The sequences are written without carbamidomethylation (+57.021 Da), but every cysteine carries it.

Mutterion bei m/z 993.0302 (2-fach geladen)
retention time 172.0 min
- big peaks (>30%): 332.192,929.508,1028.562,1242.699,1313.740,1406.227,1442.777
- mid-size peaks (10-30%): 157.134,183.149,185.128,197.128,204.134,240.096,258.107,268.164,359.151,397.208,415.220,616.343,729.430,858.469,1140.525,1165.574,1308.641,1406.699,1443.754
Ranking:
- ALTEQEATIVAELNAVQGK | almost certain, 99%
Mods: none | Precursor error: -0.9 ppm | Explained intensity: 76% | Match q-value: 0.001 | Source protein: Isocitrate dehydrogenase [NADP] (idh, Q9I0L4) | Location: 690-708 | Order not shown by the fragments: A1-L2, T3-E4, T8-I9, N14-V16, G18-K19
Peak annotations:
ion	m/z
a2	157.134
b2	185.128
y2	204.134
int. EQ-H2O	240.096
int. EQ	258.107
b3-H2O	268.164
y3	332.192
b4-H2O	397.208
b4	415.220
y6	616.343
y7	729.430
y8	858.469
y9	929.508
y10	1028.562
y12	1242.699
y13	1313.740
y14	1442.777

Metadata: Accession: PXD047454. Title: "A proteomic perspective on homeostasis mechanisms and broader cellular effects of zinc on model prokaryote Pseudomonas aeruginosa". Source species: Pseudomonas aeruginosa PAO1. Recorded for this sample: material: cells; medium: M9 minimal medium; time: 16 h (mid-log phase). Digestion of the proteins employed trypsin. Acquisition was done on Q Exactive.